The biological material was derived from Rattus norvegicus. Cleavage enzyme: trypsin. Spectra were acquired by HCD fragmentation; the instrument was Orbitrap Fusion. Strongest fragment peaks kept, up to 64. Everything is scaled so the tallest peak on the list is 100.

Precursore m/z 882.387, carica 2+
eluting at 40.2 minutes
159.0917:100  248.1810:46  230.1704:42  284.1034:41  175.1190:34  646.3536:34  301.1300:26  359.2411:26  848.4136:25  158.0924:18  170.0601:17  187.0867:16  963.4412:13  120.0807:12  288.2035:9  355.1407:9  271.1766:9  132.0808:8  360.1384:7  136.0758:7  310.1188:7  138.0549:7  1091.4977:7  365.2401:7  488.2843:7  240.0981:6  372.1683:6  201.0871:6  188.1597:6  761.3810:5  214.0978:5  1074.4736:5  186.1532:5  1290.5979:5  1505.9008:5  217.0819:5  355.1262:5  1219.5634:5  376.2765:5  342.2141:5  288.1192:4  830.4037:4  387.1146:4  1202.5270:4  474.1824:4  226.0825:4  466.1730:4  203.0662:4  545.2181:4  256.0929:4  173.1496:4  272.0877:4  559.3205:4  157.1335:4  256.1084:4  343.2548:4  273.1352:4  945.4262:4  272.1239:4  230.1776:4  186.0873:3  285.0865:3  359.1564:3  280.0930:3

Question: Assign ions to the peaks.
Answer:
175.12,y1
288.20,y2
359.24,y3
488.28,y4
559.32,y5
646.35,y6
761.38,y7
848.41,y8
963.44,y9
1091.50,y10
1219.56,y11
1290.60,y12
360.14,b2
474.18,b3
545.22,b4
158.09,y1-NH3
271.18,y2-NH3
342.21,y3-NH3
830.40,y8-H2O
945.43,y9-H2O
1074.47,y10-NH3
1202.53,y11-NH3
186.09,int NA
201.09,int AE
203.07,int DS
272.12,int AEA
273.14,int WN-CO
288.12,int SAE
301.13,int WN
359.16,int SAEA
372.17,int WNA
159.09,immonium W

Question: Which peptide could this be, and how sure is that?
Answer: (+42.01)-MWNAQQDSDSAEALR
ID confidence: near certain, 99%
Alternatives: -

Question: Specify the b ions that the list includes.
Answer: b2, b3 and b4.

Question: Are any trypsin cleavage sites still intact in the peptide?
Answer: None present.

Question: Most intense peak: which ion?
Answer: m/z 159.0917 is assigned as immonium W, that is, the immonium ion of tryptophan.

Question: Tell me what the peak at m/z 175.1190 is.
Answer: The ion y1 gives the peak at m/z 175.1190; it corresponds to the last residue (R), charge 1+.